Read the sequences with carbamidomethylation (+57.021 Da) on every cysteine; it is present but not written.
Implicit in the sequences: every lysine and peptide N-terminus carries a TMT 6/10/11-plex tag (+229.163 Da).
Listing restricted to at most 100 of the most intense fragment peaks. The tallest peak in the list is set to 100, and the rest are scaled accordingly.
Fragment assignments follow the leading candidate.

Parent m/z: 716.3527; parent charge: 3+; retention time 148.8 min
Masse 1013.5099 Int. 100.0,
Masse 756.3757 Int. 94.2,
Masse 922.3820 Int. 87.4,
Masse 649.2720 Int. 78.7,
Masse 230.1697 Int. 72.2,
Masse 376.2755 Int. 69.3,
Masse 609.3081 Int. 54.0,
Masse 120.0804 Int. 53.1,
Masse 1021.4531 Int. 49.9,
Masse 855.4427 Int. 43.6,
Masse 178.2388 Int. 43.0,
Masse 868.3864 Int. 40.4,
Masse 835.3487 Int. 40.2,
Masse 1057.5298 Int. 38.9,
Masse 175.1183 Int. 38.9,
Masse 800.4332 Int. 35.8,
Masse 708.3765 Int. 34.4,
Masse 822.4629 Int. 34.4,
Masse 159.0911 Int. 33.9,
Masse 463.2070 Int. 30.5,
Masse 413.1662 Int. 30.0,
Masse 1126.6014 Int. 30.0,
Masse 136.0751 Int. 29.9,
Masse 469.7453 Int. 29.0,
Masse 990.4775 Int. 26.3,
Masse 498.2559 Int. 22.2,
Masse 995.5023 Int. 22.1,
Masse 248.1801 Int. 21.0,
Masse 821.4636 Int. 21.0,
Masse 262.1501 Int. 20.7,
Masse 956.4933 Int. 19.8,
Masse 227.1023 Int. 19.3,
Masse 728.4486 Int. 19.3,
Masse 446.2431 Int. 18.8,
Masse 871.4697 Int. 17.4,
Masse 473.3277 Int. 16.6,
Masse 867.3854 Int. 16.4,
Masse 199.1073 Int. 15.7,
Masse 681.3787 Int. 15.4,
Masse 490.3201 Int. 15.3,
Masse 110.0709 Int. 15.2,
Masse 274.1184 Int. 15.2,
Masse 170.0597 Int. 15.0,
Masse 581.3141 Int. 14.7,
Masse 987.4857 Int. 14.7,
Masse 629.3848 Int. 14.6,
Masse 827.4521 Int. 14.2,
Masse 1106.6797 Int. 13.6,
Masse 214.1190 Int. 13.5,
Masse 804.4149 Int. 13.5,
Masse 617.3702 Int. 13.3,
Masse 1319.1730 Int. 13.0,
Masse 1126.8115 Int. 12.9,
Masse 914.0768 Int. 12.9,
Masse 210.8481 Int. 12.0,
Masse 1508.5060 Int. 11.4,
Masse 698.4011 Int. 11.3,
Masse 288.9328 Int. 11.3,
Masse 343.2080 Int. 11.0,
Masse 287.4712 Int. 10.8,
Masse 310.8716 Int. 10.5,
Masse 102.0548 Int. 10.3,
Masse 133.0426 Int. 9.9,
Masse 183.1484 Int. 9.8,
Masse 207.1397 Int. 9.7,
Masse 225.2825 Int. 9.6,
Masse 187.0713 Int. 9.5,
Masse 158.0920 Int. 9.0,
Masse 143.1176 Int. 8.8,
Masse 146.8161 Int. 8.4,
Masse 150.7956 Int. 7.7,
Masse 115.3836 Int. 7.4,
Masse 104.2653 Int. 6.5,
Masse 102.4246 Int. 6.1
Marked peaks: 175.1183 y1 | 463.2070 y4 | 649.2720 y6 | 835.3487 y7 | 922.3820 y8 | 1021.4531 y9 | 446.2431 b2 | 609.3081 b3 | 756.3757 b4 | 855.4427 b5 | 956.4933 b6 | 1013.5099 b7 | 1126.6014 b8 | 158.0920 y1-17 | 995.5023 b7-18 | 581.3141 a3 | 827.4521 a5 | 187.0713 int GE | 274.1184 int SW | 102.0548 immonium E | 120.0804 immonium F | 133.0426 immonium C(cam) | 136.0751 immonium Y | 159.0911 immonium W | 230.1697 cleaved tag
Best hit: DTYFVTGIVSWGEGCAR [confident]
PTMs: only the fixed ones | Formula: C93[13C]4H144N23[15N]O29S | Precursor mass error: +0.3 ppm | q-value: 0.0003 | Protein: Coagulation factor X (F10, A0ABI7Y8P5) | Location: 432-448 | Species: Felis catus | Measured neutral mass: 2146.036 Da | Order not fixed by the main ion series: D1-T2, G12-E13, G14-A16

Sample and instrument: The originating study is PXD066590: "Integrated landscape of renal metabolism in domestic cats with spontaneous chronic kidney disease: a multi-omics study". This sample is of Felis catus origin. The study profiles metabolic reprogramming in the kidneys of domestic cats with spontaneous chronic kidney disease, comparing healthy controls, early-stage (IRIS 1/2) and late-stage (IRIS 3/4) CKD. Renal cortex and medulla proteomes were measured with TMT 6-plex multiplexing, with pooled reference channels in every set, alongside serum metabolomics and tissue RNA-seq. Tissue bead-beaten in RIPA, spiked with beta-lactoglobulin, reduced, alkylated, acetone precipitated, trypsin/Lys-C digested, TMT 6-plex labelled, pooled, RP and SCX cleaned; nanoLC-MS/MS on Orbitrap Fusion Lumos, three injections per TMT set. Sample details: material: kidney cortex. Protease: trypsin. Measurements were performed with Orbitrap Fusion Lumos as the instrument.